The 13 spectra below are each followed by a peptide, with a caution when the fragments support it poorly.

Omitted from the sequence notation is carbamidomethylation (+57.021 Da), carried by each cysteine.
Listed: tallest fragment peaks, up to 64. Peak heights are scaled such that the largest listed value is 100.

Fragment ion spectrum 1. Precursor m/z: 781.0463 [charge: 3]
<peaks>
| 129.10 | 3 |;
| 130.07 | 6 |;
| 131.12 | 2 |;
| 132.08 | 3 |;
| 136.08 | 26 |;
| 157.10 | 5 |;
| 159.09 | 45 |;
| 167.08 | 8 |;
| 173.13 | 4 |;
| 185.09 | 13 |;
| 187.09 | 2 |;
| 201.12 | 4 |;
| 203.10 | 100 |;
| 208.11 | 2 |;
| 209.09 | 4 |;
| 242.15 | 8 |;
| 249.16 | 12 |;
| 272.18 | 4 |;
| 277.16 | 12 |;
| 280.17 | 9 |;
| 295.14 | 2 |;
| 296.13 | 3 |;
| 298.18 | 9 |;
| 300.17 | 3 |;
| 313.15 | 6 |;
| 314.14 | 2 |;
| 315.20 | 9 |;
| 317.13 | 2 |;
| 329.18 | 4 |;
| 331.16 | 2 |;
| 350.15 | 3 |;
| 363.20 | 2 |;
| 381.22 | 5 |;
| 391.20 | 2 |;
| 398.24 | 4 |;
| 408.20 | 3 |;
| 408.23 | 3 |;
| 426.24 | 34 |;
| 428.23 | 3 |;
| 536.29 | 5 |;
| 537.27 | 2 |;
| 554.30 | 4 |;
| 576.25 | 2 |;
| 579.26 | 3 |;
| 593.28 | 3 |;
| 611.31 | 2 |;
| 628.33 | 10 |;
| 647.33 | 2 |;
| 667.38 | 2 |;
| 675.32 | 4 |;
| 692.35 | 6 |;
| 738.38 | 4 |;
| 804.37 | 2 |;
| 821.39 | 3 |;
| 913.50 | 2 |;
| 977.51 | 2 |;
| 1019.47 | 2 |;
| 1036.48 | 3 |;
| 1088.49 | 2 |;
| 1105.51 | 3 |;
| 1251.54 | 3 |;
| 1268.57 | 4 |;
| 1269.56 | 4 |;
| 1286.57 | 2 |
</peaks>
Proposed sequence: unknown

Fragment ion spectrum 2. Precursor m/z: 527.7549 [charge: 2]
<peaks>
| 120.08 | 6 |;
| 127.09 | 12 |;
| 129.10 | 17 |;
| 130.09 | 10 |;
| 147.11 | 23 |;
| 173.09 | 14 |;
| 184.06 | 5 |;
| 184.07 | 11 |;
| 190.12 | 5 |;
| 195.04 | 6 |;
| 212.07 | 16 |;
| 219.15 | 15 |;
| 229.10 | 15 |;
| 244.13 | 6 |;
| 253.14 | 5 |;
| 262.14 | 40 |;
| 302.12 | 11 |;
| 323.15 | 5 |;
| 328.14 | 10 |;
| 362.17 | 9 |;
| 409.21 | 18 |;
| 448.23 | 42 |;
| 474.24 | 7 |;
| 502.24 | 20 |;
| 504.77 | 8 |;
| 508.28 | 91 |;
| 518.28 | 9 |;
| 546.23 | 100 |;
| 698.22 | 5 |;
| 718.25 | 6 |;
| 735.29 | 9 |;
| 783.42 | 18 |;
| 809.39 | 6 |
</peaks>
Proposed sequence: unassigned

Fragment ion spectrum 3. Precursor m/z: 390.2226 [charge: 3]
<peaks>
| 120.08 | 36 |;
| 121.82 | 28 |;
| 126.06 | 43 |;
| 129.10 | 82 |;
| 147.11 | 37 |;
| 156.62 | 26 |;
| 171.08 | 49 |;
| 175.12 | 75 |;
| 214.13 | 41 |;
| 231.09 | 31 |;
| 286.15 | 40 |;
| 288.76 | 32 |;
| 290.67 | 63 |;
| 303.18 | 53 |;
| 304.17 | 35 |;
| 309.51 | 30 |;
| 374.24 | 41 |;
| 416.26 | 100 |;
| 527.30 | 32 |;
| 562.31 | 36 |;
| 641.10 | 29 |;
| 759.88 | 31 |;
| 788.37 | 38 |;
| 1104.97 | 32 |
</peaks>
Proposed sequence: none found

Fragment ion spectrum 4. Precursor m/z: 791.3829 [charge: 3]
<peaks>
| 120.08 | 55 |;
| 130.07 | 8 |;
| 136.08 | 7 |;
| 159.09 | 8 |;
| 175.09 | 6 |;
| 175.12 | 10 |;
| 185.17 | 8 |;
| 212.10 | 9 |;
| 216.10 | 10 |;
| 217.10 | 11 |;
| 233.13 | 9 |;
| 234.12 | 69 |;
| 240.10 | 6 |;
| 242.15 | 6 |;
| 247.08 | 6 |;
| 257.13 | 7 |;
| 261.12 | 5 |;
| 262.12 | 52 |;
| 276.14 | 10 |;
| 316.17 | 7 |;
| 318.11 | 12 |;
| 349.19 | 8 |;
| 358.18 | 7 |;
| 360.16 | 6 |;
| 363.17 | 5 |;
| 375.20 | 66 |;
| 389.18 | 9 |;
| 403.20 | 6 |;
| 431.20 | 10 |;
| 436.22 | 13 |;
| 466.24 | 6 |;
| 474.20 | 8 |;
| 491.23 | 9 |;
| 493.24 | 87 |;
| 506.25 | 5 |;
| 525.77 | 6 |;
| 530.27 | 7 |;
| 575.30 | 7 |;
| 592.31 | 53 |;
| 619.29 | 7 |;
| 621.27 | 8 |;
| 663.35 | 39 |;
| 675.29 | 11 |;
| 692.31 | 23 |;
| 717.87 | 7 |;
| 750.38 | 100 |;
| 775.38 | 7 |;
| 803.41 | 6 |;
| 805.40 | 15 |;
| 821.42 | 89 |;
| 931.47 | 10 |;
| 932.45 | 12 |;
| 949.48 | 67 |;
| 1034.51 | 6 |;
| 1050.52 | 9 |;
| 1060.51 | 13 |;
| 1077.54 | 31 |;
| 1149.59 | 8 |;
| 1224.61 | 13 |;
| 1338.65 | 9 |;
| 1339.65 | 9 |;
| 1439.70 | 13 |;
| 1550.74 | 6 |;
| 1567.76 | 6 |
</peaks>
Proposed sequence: no confident match

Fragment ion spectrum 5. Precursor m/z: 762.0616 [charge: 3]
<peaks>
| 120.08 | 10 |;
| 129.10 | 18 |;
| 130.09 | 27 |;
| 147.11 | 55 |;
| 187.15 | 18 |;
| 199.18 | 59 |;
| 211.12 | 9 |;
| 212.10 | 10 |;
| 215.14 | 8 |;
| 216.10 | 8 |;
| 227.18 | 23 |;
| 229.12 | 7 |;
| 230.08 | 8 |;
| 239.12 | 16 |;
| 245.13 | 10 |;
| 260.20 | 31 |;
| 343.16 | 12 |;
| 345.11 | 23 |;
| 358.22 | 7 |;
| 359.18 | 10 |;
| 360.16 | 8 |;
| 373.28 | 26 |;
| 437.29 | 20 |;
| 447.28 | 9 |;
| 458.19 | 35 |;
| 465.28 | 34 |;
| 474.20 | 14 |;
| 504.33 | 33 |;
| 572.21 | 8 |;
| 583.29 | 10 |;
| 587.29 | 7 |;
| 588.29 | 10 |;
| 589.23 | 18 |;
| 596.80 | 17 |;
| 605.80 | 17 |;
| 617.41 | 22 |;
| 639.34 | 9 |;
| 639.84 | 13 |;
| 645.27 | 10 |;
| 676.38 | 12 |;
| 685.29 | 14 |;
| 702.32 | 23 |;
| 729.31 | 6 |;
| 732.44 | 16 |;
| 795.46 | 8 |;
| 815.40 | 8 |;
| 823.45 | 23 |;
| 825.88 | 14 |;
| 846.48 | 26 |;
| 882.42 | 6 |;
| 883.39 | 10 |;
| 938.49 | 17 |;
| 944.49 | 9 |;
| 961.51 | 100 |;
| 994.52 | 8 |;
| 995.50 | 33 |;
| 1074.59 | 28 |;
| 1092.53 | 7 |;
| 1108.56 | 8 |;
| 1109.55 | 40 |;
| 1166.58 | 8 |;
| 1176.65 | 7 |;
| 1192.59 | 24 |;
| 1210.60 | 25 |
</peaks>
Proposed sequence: no confident match

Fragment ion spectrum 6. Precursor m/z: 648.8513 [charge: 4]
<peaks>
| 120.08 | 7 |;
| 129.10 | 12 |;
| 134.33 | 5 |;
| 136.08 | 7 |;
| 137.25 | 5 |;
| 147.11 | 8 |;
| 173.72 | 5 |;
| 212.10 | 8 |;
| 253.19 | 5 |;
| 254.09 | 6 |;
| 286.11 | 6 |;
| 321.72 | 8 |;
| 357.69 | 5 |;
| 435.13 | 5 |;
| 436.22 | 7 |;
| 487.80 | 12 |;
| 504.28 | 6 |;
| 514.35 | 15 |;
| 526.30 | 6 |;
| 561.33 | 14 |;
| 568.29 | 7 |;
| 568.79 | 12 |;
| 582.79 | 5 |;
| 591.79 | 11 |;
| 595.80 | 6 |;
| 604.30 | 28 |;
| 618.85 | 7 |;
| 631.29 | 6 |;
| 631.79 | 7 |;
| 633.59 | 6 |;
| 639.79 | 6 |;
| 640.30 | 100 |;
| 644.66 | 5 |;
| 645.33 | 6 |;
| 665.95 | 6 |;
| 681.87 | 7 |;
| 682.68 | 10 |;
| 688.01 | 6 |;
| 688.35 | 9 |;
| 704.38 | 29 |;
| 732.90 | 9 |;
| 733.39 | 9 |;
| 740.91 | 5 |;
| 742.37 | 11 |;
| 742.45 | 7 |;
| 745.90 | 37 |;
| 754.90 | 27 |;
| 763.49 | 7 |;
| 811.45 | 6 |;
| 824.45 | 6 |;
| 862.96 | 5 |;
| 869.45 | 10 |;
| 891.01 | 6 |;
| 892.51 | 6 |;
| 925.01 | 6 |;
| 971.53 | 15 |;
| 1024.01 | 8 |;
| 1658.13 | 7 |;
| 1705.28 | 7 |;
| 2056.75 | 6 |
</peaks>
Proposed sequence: no reliable match

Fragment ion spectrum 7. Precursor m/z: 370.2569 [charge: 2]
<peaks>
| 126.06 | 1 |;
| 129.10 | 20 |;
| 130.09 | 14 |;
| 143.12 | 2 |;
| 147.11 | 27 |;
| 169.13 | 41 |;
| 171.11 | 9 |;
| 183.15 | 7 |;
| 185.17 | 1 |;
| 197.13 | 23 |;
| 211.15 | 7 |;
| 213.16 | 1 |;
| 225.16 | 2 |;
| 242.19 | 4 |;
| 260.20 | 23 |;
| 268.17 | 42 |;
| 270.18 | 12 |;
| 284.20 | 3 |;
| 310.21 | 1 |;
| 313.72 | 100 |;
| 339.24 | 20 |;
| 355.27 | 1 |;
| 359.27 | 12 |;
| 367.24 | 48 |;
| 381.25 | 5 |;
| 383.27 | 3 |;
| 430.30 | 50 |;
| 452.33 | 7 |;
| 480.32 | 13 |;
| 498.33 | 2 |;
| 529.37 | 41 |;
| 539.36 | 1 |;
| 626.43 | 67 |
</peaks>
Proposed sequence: IPVAVLK, probable, 95%
Elemental formula: C36H66N8O8
Annotation: 147.11: y1, 260.20: y2, 359.27: y3, 430.30: y4, 529.37: y5, 626.43: y6, 313.72: y6^2+, 211.15: b2, 310.21: b3, 381.25: b4, 480.32: b5, 129.10: y1-H2O, 130.09: y1-NH3, 242.19: y2-H2O, 183.15: a2, 452.33: a5, 143.12: internal-VA-CO, 169.13: internal-PV-CO, 171.11: internal-VA, 185.17: internal-VL-CO, 197.13: internal-PV, 213.16: internal-VL, 268.17: internal-PVA, 270.18: internal-VAV, 284.20: internal-AVL, 367.24: internal-PVAV, 383.27: internal-VAVL

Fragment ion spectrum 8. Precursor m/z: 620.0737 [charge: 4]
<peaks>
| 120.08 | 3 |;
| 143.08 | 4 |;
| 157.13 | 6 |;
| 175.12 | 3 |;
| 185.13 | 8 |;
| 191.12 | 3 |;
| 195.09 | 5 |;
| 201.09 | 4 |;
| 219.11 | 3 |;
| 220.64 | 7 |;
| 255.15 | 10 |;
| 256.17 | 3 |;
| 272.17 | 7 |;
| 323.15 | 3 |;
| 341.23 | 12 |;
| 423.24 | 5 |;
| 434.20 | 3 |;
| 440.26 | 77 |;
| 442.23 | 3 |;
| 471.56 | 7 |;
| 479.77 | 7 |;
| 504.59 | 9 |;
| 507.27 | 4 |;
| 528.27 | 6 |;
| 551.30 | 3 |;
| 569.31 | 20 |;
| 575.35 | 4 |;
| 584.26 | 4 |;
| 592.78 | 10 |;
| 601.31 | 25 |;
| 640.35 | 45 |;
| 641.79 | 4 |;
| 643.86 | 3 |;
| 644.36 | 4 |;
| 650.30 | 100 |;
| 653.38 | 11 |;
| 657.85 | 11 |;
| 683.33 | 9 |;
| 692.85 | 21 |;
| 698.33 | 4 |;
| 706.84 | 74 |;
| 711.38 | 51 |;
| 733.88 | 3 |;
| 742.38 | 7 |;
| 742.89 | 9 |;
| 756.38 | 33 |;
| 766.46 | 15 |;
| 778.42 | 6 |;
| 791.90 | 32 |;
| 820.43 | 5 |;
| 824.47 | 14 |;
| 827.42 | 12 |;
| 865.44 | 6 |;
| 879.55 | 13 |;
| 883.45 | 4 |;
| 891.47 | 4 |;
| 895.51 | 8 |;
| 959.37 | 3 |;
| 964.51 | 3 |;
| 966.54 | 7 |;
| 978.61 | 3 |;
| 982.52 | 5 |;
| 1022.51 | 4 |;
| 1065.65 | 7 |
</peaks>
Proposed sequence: none found

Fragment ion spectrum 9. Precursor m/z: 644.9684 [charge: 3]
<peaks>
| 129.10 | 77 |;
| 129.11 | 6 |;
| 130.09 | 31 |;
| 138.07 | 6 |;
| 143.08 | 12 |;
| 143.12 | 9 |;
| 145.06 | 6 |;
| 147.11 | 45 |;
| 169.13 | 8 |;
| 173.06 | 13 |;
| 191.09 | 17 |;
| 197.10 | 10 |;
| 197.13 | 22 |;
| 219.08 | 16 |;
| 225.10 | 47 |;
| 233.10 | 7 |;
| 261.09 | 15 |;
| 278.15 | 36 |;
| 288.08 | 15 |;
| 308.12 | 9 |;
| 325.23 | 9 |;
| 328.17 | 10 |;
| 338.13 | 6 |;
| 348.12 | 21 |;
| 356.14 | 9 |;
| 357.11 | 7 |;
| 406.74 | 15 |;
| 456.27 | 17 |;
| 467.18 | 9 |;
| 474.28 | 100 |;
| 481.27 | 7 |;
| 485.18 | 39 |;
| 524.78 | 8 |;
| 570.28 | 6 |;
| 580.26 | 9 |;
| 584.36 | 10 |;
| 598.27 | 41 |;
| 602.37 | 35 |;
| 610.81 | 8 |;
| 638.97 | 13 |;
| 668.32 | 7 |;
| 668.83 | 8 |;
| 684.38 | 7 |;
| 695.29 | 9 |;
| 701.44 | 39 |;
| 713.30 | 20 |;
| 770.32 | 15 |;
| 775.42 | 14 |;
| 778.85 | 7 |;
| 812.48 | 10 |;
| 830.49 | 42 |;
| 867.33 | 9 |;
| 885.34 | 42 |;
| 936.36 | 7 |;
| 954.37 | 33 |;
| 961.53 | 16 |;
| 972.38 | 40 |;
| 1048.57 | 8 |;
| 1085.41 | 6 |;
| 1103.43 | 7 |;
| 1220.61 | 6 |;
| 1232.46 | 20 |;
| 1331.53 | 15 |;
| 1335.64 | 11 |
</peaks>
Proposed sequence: none found

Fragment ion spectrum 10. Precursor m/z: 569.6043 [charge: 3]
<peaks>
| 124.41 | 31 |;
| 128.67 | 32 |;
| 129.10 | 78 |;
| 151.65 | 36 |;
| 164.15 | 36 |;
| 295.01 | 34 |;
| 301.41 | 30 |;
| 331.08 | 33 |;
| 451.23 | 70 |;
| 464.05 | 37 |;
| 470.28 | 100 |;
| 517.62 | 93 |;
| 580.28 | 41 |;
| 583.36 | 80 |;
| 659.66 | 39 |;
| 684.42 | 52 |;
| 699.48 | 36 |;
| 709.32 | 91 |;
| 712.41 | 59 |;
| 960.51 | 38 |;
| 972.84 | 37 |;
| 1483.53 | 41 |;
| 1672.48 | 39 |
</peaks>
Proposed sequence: unidentified

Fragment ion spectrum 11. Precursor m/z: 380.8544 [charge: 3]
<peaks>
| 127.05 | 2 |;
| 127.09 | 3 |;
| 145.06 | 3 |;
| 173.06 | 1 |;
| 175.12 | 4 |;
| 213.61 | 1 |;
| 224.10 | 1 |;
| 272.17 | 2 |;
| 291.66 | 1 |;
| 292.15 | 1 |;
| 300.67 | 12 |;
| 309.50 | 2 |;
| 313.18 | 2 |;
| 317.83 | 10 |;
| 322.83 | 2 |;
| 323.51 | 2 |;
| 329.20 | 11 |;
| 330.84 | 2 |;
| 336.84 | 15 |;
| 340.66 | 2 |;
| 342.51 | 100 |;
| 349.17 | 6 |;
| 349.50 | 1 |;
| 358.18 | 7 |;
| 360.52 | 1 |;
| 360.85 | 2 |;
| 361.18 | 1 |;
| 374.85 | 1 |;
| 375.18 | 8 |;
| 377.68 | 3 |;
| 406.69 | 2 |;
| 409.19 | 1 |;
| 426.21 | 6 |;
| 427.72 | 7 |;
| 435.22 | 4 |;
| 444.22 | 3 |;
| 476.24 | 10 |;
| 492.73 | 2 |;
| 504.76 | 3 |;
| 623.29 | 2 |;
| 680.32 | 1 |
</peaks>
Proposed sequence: DGPRDRDGPR, probable, 95%
Elemental formula: C44H73N19O17
Annotation: 175.12: y1, 272.17: y2, 329.20: y3, 444.22: y4, 300.67: y5^2+, 358.18: y6^2+, 323.51: y8^3+, 342.51: y9^3+, 173.06: b2, 426.21: b4, 213.61: b4^2+, 349.17: b6^2+, 406.69: b7^2+, 291.66: y5-H2O^2+, 292.15: y5-NH3^2+, 427.72: y7-NH3^2+, 476.24: y8-NH3^2+, 504.76: y9-NH3^2+, 409.19: b4-NH3, 680.32: b6-NH3, 340.66: b6-NH3^2+, 145.06: a2, 374.85: precursor-H2O^3+, 375.18: precursor-NH3^3+

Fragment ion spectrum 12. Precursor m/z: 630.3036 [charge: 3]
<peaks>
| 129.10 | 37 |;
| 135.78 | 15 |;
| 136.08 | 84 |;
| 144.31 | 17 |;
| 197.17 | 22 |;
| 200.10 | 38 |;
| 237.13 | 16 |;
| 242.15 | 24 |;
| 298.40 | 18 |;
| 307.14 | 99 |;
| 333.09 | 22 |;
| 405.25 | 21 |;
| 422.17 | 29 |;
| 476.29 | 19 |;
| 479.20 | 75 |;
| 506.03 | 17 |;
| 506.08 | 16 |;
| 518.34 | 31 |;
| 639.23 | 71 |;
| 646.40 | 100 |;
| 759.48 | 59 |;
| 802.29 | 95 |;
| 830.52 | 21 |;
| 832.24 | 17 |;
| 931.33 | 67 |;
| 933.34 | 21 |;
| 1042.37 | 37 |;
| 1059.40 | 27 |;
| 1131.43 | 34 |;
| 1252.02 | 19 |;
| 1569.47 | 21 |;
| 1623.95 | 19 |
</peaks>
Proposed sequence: unassigned

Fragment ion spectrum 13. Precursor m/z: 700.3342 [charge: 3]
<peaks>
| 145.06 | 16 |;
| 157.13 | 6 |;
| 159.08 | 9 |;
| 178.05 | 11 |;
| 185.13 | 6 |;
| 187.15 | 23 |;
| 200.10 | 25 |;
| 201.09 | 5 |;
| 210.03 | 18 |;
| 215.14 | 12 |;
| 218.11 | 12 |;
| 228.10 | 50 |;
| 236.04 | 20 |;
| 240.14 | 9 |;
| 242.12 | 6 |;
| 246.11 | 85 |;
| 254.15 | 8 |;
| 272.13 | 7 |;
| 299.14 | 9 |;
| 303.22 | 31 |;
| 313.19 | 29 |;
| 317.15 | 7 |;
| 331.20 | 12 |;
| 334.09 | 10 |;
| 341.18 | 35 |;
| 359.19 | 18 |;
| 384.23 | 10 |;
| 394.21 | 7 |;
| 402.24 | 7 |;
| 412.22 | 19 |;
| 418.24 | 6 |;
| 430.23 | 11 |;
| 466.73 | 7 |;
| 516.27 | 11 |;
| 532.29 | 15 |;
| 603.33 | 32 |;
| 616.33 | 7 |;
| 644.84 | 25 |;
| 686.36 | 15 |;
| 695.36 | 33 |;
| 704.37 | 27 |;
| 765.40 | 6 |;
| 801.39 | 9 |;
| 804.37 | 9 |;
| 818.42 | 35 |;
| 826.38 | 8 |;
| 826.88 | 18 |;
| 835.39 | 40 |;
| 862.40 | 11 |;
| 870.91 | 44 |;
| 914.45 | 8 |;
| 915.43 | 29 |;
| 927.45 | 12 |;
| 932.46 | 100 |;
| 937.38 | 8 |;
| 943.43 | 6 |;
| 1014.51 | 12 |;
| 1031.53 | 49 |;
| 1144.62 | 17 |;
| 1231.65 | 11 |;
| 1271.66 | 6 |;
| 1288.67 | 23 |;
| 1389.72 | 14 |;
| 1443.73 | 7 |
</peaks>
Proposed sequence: none found

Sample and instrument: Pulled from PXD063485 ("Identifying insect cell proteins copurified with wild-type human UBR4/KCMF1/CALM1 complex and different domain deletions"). Sample source (organism): Trichoplusia ni. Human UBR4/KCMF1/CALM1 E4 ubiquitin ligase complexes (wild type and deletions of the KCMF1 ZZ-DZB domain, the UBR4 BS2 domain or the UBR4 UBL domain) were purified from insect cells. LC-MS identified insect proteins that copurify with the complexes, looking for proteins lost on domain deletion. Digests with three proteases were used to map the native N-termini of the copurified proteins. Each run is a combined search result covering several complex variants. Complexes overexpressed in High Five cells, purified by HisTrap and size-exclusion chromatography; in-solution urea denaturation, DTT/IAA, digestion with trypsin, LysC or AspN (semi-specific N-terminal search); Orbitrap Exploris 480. Sample details: strain: High Five cells; material: purified recombinant human UBR4/KCMF1/CALM1 complex with copurified insect proteins; extract: HisTrap affinity and size-exclusion purification. Cleavage enzyme: trypsin. Note that the data were acquired on Orbitrap Exploris 480 with HCD fragmentation.